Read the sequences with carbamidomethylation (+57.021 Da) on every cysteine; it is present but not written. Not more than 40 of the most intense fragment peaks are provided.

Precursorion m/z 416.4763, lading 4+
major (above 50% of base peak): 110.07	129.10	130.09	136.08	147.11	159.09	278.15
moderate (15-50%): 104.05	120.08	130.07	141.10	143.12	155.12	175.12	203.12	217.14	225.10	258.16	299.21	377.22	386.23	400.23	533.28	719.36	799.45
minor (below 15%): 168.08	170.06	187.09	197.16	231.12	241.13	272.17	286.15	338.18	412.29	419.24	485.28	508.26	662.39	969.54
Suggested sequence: KGLLYSHIGWMVMK - secure, 99%
Mods: none; Backbone bonds with an ion: 9 of 13; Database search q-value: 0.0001; From protein: Acyl-CoA desaturase (NCU05259, Q7S8C6); Protein positions: 157-170; Taxon: Neurospora crassa; Observed mass: 1661.876 Da; Stretches of unproven order: K1-L3, Y5-S6, I8-G9
Matched peaks: immonium M (104.05); immonium H (110.07); y(1)-H2O (129.10); y(1)-NH3 (130.09); immonium Y (136.08); b(3)-H2O^2+ (141.10); y(1) (147.11); immonium W (159.09); int MV-CO (203.12); int SH (225.10); int MV (231.12); y(2) (278.15); b(3) (299.21); int SHI (338.18); y(3) (377.22); b(7)^2+ (400.23); b(4) (412.29); b(9)^2+ (485.28); y(4) (508.26); b(6) (662.39); b(7) (799.45); b(9) (969.54)

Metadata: The sample was sourced from Neurospora crassa. Experimental condition: strain: FGSC 2489; genotype: wild type; medium: Vogel's salts, pre-grown on 2% sucrose; treatment: glucomannodextrins; dose: 2 mM; time: 2 minute. Digestion enzyme: trypsin. Acquisition was done on Q Exactive.